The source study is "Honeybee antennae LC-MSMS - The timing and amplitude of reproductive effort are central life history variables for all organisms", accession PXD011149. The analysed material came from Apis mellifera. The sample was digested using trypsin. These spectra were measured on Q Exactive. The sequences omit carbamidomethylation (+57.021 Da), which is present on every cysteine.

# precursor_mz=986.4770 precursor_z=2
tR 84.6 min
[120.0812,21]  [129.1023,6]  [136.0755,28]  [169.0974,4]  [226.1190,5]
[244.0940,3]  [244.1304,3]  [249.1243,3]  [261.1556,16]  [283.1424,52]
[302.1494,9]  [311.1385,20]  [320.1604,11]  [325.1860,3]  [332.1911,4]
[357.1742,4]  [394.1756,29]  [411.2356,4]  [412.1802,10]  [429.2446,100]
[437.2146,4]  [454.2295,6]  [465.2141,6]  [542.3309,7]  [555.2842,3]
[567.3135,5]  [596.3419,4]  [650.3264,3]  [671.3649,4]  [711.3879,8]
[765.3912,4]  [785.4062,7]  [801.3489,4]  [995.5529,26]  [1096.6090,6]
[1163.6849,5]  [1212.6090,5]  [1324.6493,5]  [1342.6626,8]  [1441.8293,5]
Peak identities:
mz,ion
120.0812,Imm-F
129.1023,y1-H2O
136.0755,Imm-Y
169.0974,PA internal
244.0940,NE internal
244.1304,y2-NH3
249.1243,FT internal
261.1556,y2
283.1424,a2
302.1494,FTA-H2O internal
311.1385,b2
320.1604,FTA internal
325.1860,PLN internal
332.1911,y3
357.1742,LNE internal
394.1756,b3-H2O
411.2356,y4-H2O
412.1802,b3
429.2446,y4
454.2295,PLNE internal
465.2141,b4-H2O
542.3309,y5
567.3135,PLNEL internal
671.3649,y6
785.4062,y7
995.5529,y9
1096.6090,y10
1324.6493,y12-H2O
1342.6626,y12
Sequences that fit:
- YFTAFMDTPLNELPANK (very strong)
Modified residues: none
Calculated mass: 1970.9448 Da
Matched intensity: 89%
Bonds covered: 11 of 16
Protein: Globin 1 (Glob1, Q14SN0)
Observed mass: 1970.939 Da